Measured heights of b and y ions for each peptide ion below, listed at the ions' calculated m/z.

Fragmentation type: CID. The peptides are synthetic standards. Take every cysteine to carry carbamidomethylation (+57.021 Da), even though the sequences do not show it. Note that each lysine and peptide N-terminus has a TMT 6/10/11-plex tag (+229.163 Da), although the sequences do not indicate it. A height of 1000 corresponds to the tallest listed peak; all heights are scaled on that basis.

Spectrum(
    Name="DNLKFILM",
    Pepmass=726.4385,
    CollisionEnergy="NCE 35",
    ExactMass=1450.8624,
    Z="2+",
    moz=[345.197, 459.240, 465.295, 538.829, 572.324, 595.371, 651.913, 880.553, 929.582, 993.637, 1076.651, 1107.680, 1189.734],
    abundance=[50, 20, 110, 480, 30, 1000, 840, 30, 10, 20, 10, 60, 10],
    assignment=["b1+", "b2+", "b4++", "b5++", "b3+", "b6++", "b7++", "y5+", "b4+", "y6+", "b5+", "y7+", "b6+"]
)

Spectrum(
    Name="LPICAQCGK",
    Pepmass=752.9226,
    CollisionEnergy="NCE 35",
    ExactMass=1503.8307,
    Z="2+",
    moz=[343.254, 376.276, 433.297, 440.307, 476.731, 553.391, 581.799, 593.328, 713.422, 721.386, 784.459, 792.424, 912.517, 952.454, 1065.538, 1072.548, 1129.570, 1162.591],
    abundance=[360, 30, 60, 20, 20, 60, 190, 110, 40, 110, 30, 80, 30, 140, 20, 30, 10, 1000],
    assignment=["b1+", "y1+", "y2+", "b2+", "y6++", "b3+", "y8++", "y3+", "b4+", "y4+", "b5+", "y5+", "b6+", "y6+", "y7+", "b7+", "b8+", "y8+"]
)

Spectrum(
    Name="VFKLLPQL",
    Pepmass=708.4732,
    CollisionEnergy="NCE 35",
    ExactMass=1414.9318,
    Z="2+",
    moz=[329.239, 357.213, 470.297, 473.828, 476.307, 530.370, 578.897, 642.926, 833.565, 940.639, 946.649, 1059.733, 1087.708],
    abundance=[30, 180, 20, 340, 20, 1000, 40, 420, 40, 20, 110, 500, 50],
    assignment=["b1+", "y3+", "y4+", "b4++", "b2+", "b5++", "b6++", "b7++", "b3+", "y6+", "b4+", "b5+", "y7+"]
)

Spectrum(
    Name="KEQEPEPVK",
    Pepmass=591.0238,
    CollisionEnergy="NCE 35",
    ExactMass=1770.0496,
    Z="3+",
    moz=[188.642, 286.702, 294.218, 358.739, 376.276, 399.750, 422.768, 464.271, 475.344, 487.290, 528.300, 535.816, 572.397, 600.337, 648.864, 698.398, 701.440, 716.471, 798.492, 844.529, 927.535, 973.572, 1055.593, 1199.667],
    abundance=[10, 70, 30, 270, 350, 50, 370, 30, 120, 970, 20, 260, 1000, 360, 70, 120, 70, 60, 820, 50, 30, 170, 20, 60],
    assignment=["y1++", "y3++", "b1++", "b2++", "y1+", "y5++", "b3++", "y6++", "y2+", "b4++", "y7++", "b5++", "y3+", "b6++", "b7++", "b8++", "y4+", "b2+", "y5+", "b3+", "y6+", "b4+", "y7+", "b6+"]
)

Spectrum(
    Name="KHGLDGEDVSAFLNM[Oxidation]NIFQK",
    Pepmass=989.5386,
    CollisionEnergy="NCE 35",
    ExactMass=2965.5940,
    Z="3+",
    moz=[362.747, 376.276, 504.334, 505.313, 570.308, 587.428, 598.345, 626.850, 651.403, 655.859, 700.384, 705.393, 724.487, 735.902, 748.909, 764.487, 779.418, 781.508, 784.428, 828.953, 857.962, 878.530, 886.466, 914.504, 950.987, 971.525, 1009.620, 1025.565, 1045.043, 1066.641, 1093.554, 1102.065, 1139.608, 1158.607, 1190.594, 1195.684, 1232.141, 1252.692, 1296.170, 1310.710, 1399.760, 1409.779, 1470.798, 1496.811, 1557.830, 1567.848, 1656.898, 1714.917, 1828.000, 1957.989],
    abundance=[24, 310, 119, 357, 48, 48, 48, 48, 286, 333, 48, 143, 71, 48, 119, 95, 48, 48, 214, 143, 310, 190, 48, 571, 119, 1000, 167, 95, 143, 24, 48, 119, 190, 333, 71, 48, 286, 95, 310, 71, 143, 71, 24, 24, 48, 48, 95, 24, 24, 48],
    assignment=["b2++", "y1+", "y2+", "b5++", "y7++", "b1+", "b7++", "y8++", "y3+", "b8++", "y9++", "b9++", "b2+", "y10++", "b10++", "y4+", "y11++", "b3+", "b11++", "y12++", "b12++", "y5+", "y13++", "b13++", "y14++", "b14++", "b5+", "y6+", "b15++", "b6+", "y17++", "b16++", "y7+", "b17++", "y19++", "b7+", "b18++", "y8+", "b19++", "b8+", "y9+", "b9+", "y10+", "b10+", "y11+", "b11+", "y12+", "b12+", "b13+", "y15+"]
)

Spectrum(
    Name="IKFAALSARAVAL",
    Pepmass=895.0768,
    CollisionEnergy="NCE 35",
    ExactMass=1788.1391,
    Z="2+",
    moz=[343.254, 344.211, 373.245, 400.753, 471.790, 529.346, 545.324, 551.873, 595.389, 600.383, 630.908, 687.415, 700.512, 708.958, 723.953, 744.477, 794.011, 800.499, 829.530, 847.581, 871.536, 918.618, 942.573, 989.655, 1089.641, 1102.739, 1189.771, 1260.808, 1446.899],
    abundance=[90, 20, 10, 10, 40, 40, 40, 110, 160, 170, 100, 160, 930, 430, 230, 290, 350, 100, 1000, 150, 190, 150, 150, 150, 260, 140, 60, 60, 190],
    assignment=["b1+", "y7++", "y4+", "y8++", "y10++", "y5+", "y11++", "b6++", "b7++", "y6+", "b8++", "y7+", "b2+", "b9++", "y12++", "b10++", "b11++", "y8+", "b12++", "b3+", "y9+", "b4+", "y10+", "b5+", "y11+", "b6+", "b7+", "b8+", "y12+"]
)

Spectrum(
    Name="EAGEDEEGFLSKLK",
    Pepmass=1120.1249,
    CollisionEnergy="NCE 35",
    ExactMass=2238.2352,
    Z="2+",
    moz=[359.213, 376.276, 430.250, 487.271, 489.360, 616.314, 625.915, 690.437, 731.341, 754.958, 812.472, 846.618, 860.383, 875.949, 876.993, 905.504, 932.491, 933.650, 941.022, 989.426, 1046.448, 1193.802, 1250.824, 1306.600, 1379.866, 1393.632, 1508.909, 1623.936, 1750.890, 1752.978, 1810.000, 1863.974, 1881.037],
    abundance=[110, 140, 100, 70, 110, 180, 130, 90, 1000, 450, 160, 180, 260, 260, 40, 100, 260, 540, 610, 460, 380, 330, 630, 250, 230, 80, 720, 120, 80, 30, 90, 150, 140],
    assignment=["b1+", "y1+", "b2+", "b3+", "y2+", "b4+", "y7++", "y8++", "b5+", "y9++", "y10++", "y3+", "b6+", "b12++", "y11++", "y12++", "b13++", "y4+", "y13++", "b7+", "b8+", "y6+", "y7+", "b10+", "y8+", "b11+", "y9+", "y10+", "b12+", "y11+", "y12+", "b13+", "y13+"]
)